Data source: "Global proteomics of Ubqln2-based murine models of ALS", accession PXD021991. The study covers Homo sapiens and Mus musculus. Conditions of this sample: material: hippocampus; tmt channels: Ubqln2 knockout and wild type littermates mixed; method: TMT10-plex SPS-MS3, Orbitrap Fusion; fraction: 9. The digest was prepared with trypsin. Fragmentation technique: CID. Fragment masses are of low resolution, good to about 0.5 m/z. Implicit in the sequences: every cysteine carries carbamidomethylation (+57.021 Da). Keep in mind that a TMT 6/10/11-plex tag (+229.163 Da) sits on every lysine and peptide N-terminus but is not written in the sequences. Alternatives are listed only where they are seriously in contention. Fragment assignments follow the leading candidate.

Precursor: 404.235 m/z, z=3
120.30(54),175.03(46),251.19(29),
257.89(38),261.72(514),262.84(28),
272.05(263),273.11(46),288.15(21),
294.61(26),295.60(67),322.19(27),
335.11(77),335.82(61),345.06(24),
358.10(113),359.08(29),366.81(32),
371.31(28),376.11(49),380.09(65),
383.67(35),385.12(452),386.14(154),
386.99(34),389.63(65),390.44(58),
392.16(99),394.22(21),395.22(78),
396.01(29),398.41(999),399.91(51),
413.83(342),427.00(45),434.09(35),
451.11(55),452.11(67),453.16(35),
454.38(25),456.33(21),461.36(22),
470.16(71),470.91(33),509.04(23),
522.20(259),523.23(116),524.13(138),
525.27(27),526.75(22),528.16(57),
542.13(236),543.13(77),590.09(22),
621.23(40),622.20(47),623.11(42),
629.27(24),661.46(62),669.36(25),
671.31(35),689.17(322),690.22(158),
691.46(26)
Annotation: y1 +R = 175.03, y2 +P = 272.05, y3 +L = 385.12, y4 +H = 522.20, y4²⁺ = 261.72, y5 +F = 669.36, y5²⁺ = 335.11, b2 +GA = 358.10, b4 +PS = 542.13, b5 +F = 689.17, b6²⁺ +H = 413.83, b7²⁺ +L = 470.16, b4-H2O = 524.13, precursor-H2O³⁺ = 398.41, b2 M+1 = 359.08, y3 M+1 = 386.14, y4 M+1 = 523.23, b4-H2O M+1 = 525.27, b4 M+1 = 543.13, b5 M+1 = 690.22
Putative IDs: {"GAPSFHLPR": "99%"}
PTMs: only the fixed ones
Monoisotopic mass: 1209.6821 Da
Cleavages seen: 6 of 8
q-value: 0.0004
Observed mass: 1209.683 Da